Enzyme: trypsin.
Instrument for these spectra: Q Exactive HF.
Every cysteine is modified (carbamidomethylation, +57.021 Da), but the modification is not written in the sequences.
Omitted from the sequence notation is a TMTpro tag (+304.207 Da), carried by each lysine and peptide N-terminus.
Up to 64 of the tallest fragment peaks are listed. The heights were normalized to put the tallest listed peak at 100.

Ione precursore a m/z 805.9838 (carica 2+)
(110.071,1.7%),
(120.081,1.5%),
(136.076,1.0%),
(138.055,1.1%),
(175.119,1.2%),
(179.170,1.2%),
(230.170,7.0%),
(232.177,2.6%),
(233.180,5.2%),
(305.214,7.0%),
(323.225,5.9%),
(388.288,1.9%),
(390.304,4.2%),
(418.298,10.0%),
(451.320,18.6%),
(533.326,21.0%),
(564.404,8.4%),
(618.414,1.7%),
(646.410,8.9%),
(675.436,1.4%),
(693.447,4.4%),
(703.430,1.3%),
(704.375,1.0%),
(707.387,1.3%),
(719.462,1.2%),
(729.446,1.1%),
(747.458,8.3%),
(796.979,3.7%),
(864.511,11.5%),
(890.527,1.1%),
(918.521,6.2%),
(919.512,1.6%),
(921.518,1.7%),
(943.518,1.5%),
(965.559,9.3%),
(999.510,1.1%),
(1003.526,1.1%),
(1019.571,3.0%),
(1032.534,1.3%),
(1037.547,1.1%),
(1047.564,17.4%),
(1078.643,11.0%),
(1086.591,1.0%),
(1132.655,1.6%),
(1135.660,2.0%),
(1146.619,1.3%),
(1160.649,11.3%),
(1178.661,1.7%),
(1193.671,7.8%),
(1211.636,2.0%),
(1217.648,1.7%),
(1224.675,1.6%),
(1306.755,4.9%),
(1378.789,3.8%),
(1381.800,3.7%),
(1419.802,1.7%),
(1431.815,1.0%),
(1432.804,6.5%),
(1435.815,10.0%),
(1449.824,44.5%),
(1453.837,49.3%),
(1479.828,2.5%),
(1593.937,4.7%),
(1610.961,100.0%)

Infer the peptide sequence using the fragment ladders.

The precursor, m/z 805.9838 with charge state 2+, has neutral mass 1609.953 Da.

Here is the y series, read from the C-terminus and starting from water plus a proton (19.018):
y1 451.320: +432.302 = K(+304.21)
y2 564.404: +113.084 = L/I
y3 693.447: +129.043 = E
y5 864.511: +171.064 = perhaps G + N (order unknown)
y6 965.559: +101.048 = T
y7 1078.643: +113.084 = L/I
y8 1193.671: +115.028 = D
From the final y ion to the whole peptide (MH+): 417.29 = L/I with the terminal +304.21

In the b series, reading runs from the N-terminus and begins at a proton (1.007):
b1 418.298: +417.291 = L/I with the terminal +304.21
b2 533.326: +115.028 = D
b3 646.410: +113.084 = L/I
b4 747.458: +101.048 = T
b6 918.521: +171.063 = perhaps G + N (order unknown)
b7 1047.564: +129.043 = E
b8 1160.649: +113.085 = L/I
The last b ion falls 432.30 short of MH+ minus water, which corresponds to K(+304.21)

Reading, N- to C-terminus: LDLT[gap 171.063]ELK (unresolved stretches are given as masses). L stands for leucine or isoleucine, which have the same mass.

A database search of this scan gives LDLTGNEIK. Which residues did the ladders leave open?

- GN: calculated 171.064, observed 171.063
Peptide mass: 1609.954 Da (calculated).

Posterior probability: 99%
What each peak is:
- 305.21: intact tag
- 390.30: a1
- 418.30: b1
- 451.32: y1
- 533.33: b2
- 564.40: y2
- 618.41: a3
- 646.41: b3
- 675.44: y3-H2O
- 693.45: y3
- 719.46: a4
- 729.45: b4-H2O
- 747.46: b4
- 796.98: p-H2O(2+)
- 864.51: y5
- 890.53: a6
- 918.52: b6
- 965.56: y6
- 1019.57: a7
- 1047.56: b7
- 1078.64: y7
- 1132.66: a8
- 1160.65: b8
- 1193.67: y8
- 1610.96: p